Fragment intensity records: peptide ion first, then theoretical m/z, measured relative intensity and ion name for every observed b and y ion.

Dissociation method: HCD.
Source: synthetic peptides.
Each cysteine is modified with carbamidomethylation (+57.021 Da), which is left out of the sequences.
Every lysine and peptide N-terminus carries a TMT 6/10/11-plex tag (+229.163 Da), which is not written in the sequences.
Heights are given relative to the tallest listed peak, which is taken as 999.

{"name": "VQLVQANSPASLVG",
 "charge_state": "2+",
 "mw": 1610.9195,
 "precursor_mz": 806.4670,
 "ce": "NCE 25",
 "mz_array": [175.108, 288.192, 329.239, 375.224, 457.297, 543.314, 570.381, 630.346, 669.450, 797.508, 868.545, 943.484, 982.588, 1069.620, 1237.710, 1324.742],
 "intensity_array": [50, 30, 40, 20, 30, 200, 110, 30, 400, 350, 250, 20, 400, 999, 60, 60],
 "ann": ["y_2", "y_3", "b_1", "y_4", "b_2", "y_6", "b_3", "y_7", "b_4", "b_5", "b_6", "y_10", "b_7", "b_8", "b_10", "b_11"]}

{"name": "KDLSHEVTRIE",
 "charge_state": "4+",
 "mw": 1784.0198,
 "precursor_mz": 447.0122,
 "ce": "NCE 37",
 "mz_array": [148.060, 261.145, 294.218, 347.215, 351.731, 390.229, 408.273, 417.246, 423.252, 442.235, 451.789, 485.751, 508.968, 518.293, 520.319, 584.840, 617.362, 702.455, 746.404, 815.539, 883.463, 902.571],
 "intensity_array": [40, 40, 30, 60, 929, 100, 400, 60, 20, 60, 999, 10, 20, 380, 240, 60, 509, 40, 340, 20, 30, 40],
 "ann": ["y_1", "y_2", "b_1++", "b_5+++", "b_2++", "b_6+++", "b_3++", "y_3", "b_7+++", "y_7++", "b_4++", "y_8++", "b_9+++", "y_4", "b_5++", "b_6++", "y_5", "b_2", "y_6", "b_3", "y_7", "b_4"]}

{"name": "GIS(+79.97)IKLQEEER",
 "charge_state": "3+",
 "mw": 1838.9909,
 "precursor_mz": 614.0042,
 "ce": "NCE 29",
 "mz_array": [175.119, 287.192, 304.162, 400.276, 433.204, 519.312, 562.247, 567.274, 575.854, 637.369, 639.883, 690.305, 704.404, 768.926, 833.447],
 "intensity_array": [599, 50, 999, 100, 190, 280, 50, 30, 190, 869, 170, 80, 110, 340, 150],
 "ann": ["y_1", "b_1", "y_2", "b_2", "y_3", "b_5++", "y_4", "b_3", "b_6++", "y_8++", "b_7++", "y_5", "b_8++", "b_9++", "b_10++"]}

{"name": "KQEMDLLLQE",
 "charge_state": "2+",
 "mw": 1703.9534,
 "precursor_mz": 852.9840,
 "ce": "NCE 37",
 "mz_array": [276.119, 545.802, 587.428, 602.344, 658.886, 715.428, 844.529, 1090.597, 1203.681, 1316.765],
 "intensity_array": [20, 999, 30, 380, 200, 30, 20, 110, 40, 20],
 "ann": ["y_2", "b_5++", "b_1", "b_6++", "b_7++", "b_8++", "b_3", "b_5", "b_6", "b_7"]}

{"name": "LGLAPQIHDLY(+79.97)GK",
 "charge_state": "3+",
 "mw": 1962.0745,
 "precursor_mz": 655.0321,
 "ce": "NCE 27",
 "mz_array": [343.254, 376.276, 433.297, 521.252, 530.329, 577.794, 584.397, 587.843, 644.385, 676.327, 690.350, 765.900, 789.411, 794.410, 809.508, 810.921, 904.438, 922.592, 1041.497],
 "intensity_array": [90, 270, 320, 939, 699, 250, 310, 999, 440, 310, 260, 140, 410, 60, 320, 130, 619, 500, 150],
 "ann": ["b_1", "y_1", "y_2", "y_6++", "b_8++", "y_7++", "b_4", "b_9++", "b_10++", "y_3", "y_9++", "b_11++", "y_4", "b_12++", "b_6", "y_12++", "y_5", "b_7", "y_6"]}

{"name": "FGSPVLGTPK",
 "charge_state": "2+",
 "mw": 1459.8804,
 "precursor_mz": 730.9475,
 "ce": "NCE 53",
 "mz_array": [376.276, 377.239, 434.260, 473.328, 521.292, 618.345, 631.398, 717.413, 744.482, 830.497, 887.519],
 "intensity_array": [440, 699, 819, 999, 999, 90, 70, 270, 30, 50, 50],
 "ann": ["y_1", "b_1", "b_2", "y_2", "b_3", "b_4", "y_4", "b_5", "y_5", "b_6", "b_7"]}

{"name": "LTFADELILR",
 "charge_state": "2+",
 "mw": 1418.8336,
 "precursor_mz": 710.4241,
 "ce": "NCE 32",
 "mz_array": [175.119, 288.203, 343.254, 401.287, 444.302, 514.371, 591.370, 643.414, 662.407, 758.441, 777.434, 829.478, 906.477, 976.546, 1019.561, 1077.594, 1132.645, 1245.729],
 "intensity_array": [529, 70, 549, 30, 190, 320, 110, 999, 130, 70, 919, 150, 609, 220, 599, 689, 400, 190],
 "ann": ["y_1", "y_2", "b_1", "y_3", "b_2", "y_4", "b_3", "y_5", "b_4", "y_6", "b_5", "y_7", "b_6", "y_8", "b_7", "y_9", "b_8", "b_9"]}

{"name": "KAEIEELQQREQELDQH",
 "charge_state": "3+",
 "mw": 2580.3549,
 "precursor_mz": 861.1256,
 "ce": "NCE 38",
 "mz_array": [156.077, 284.135, 329.736, 394.258, 399.162, 450.800, 512.246, 515.321, 579.842, 587.428, 636.384, 658.465, 700.414, 764.443, 787.508, 842.493, 900.592, 907.015, 971.044, 1029.635, 1035.565, 1092.107, 1149.621, 1158.677, 1213.650, 1271.761, 1399.820],
 "intensity_array": [999, 60, 20, 260, 50, 70, 30, 140, 230, 120, 110, 50, 80, 30, 100, 60, 50, 60, 30, 80, 150, 60, 559, 90, 130, 30, 30],
 "ann": ["y_1", "y_2", "b_2++", "b_3++", "y_3", "b_4++", "y_4", "b_5++", "b_6++", "b_1", "b_7++", "b_2", "b_8++", "b_9++", "b_3", "b_10++", "b_4", "b_11++", "b_12++", "b_5", "b_13++", "b_14++", "b_15++", "b_6", "b_16++", "b_7", "b_8"]}

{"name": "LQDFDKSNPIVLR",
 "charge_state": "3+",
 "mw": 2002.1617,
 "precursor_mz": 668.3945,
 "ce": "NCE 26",
 "mz_array": [175.119, 288.203, 343.254, 387.271, 471.313, 578.374, 586.340, 597.408, 603.350, 635.888, 646.866, 703.888, 709.422, 711.451, 752.414, 766.935, 798.483, 808.956, 830.965, 848.435, 858.490, 915.032],
 "intensity_array": [250, 10, 110, 10, 40, 969, 500, 70, 70, 30, 60, 360, 999, 20, 20, 60, 30, 190, 180, 370, 230, 350],
 "ann": ["y_1", "y_2", "b_1", "y_3", "b_2", "y_8++", "b_3", "y_5", "b_6++", "y_9++", "b_7++", "b_8++", "y_10++", "y_6", "b_9++", "y_11++", "y_7", "b_10++", "y_12++", "b_5", "b_11++", "b_12++"]}

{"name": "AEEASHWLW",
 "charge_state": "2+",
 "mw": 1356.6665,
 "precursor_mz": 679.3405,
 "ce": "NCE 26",
 "mz_array": [205.097, 318.181, 427.714, 504.261, 520.754, 559.292, 577.296, 630.330, 641.319, 717.362, 854.421, 1040.500],
 "intensity_array": [20, 40, 619, 30, 999, 20, 899, 30, 20, 150, 360, 40],
 "ann": ["y_1", "y_2", "b_6++", "y_3", "b_7++", "b_3", "b_8++", "b_4", "y_4", "b_5", "b_6", "b_7"]}

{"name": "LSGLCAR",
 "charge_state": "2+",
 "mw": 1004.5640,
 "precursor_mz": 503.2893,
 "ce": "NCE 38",
 "mz_array": [175.119, 246.156, 343.254, 430.286, 487.308, 576.292, 600.392, 663.324, 760.422, 831.460],
 "intensity_array": [999, 110, 210, 100, 410, 160, 569, 440, 380, 200],
 "ann": ["y_1", "y_2", "b_1", "b_2", "b_3", "y_5", "b_4", "y_6", "b_5", "b_6"]}